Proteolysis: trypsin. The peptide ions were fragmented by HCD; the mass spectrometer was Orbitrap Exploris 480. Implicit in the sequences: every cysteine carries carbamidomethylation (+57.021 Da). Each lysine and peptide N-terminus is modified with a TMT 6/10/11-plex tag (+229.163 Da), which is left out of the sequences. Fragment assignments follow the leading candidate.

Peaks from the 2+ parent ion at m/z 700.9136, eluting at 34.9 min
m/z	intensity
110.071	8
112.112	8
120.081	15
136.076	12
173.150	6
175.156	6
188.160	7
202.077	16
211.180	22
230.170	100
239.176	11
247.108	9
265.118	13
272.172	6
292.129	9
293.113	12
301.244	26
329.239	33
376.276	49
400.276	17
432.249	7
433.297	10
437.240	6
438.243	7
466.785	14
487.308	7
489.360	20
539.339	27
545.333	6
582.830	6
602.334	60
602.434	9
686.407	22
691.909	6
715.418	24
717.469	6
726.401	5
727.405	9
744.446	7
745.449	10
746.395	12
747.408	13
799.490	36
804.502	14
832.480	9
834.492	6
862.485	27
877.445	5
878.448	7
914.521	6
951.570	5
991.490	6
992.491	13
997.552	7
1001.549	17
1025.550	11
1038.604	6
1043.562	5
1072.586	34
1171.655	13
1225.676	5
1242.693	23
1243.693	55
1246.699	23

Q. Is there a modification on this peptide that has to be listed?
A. Negative.

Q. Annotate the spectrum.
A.
y1 +K: 376.276
y2 +Y: 539.339
y3 +F: 686.407
y4 +L: 799.490
y5 +D: 914.521
y6 +S: 1001.549
y7 +A: 1072.586
b1 +V: 329.239
b2 +A: 400.276
b3 +S: 487.308
b4 +D: 602.334
b5 +L: 715.418
b6 +F: 862.485
b7 +Y: 1025.550
a1: 301.244
a6: 834.492
a7: 997.552
p-H2O 2+: 691.909
immonium F: 120.081
immonium Y: 136.076
tag ion: 230.170

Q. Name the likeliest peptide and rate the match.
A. VASDLFYK (secure)

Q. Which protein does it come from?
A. TetR/AcrR family transcriptional regulator (EU348_05375, A0A411DJV6, Chryseobacterium indologenes), residues 13 to 20 (shared; other genes: 1).

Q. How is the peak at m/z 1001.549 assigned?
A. The peak at m/z 1001.549 is y6: the last 6 residues (SDLFYK), charge 1+.

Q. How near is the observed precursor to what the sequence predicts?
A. Theoretical m/z 700.9131; mass error +0.7 ppm.

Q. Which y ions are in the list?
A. y1, y2, y3, y4, y5, y6 and y7.